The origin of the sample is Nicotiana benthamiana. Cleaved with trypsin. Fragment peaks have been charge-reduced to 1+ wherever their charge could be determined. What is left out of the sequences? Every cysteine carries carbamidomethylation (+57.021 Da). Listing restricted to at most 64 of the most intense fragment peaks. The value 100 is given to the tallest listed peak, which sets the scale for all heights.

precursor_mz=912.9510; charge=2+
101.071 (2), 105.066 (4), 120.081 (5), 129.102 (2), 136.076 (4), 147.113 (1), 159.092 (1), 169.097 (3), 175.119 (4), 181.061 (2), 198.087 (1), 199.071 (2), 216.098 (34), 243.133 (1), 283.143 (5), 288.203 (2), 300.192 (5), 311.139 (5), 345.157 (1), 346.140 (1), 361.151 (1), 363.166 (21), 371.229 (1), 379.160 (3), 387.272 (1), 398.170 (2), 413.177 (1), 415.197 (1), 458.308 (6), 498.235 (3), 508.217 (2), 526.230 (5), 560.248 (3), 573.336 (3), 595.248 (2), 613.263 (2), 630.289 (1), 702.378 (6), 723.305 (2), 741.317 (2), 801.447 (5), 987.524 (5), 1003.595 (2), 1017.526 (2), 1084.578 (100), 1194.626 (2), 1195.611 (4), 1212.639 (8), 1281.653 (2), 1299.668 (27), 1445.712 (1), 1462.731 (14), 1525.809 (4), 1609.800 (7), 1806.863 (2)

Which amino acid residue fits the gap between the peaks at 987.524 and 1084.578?
The peaks are 97.054 apart, matching proline (P) with residue mass 97.053.

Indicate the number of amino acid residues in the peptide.
Residue count: 15.

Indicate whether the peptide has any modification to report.
None.

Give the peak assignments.
175.119: y1+ +R, 288.203: y2+ +I, 387.272: y3+ +V, 458.308: y4+ +A, 573.336: y5+ +D, 702.378: y6+ +E, 801.447: y7+ +V, 987.524: y8+ +W, 1084.578: y9+ +P, 1212.639: y10+ +Q, 1299.668: y11+ +S, 1462.731: y12+ +Y, 1609.800: y13+ +F, 216.098: b2+ +SQ, 363.166: b3+ +F, 526.230: b4+ +Y, 613.263: b5+ +S, 741.317: b6+ +Q, 1194.626: y10-H2O+, 1195.611: y10-NH3+, 1281.653: y11-H2O+, 1445.712: y12-NH3+, 198.087: b2-H2O+, 199.071: b2-NH3+, 345.157: b3-H2O+, 346.140: b3-NH3+, 508.217: b4-H2O+, 595.248: b5-H2O+, 723.305: b6-H2O+, 498.235: a4+, 283.143: int(FY-CO), 311.139: int(FY), 361.151: int(YSQ-H2O), 379.160: int(YSQ), 398.170: int(FYS), 415.197: int(WVE), 101.071: imm Q, 120.081: imm F, 136.076: imm Y, 159.092: imm W

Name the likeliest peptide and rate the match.
SQFYSQPWVEDAVIR (confidence 0.99)

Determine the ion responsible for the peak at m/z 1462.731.
The ion y12+ gives the peak at m/z 1462.731; it corresponds to the last 12 residues (YSQPWVEDAVIR), charge 1+.

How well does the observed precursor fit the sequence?
The deviation from the calculated m/z of 912.9494 is +1.8 ppm.

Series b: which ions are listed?
b2, b3, b4, b5 and b6.

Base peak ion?
For m/z 1084.578, the assignment is y9+: the last 9 residues (PWVEDAVIR), charge 1+.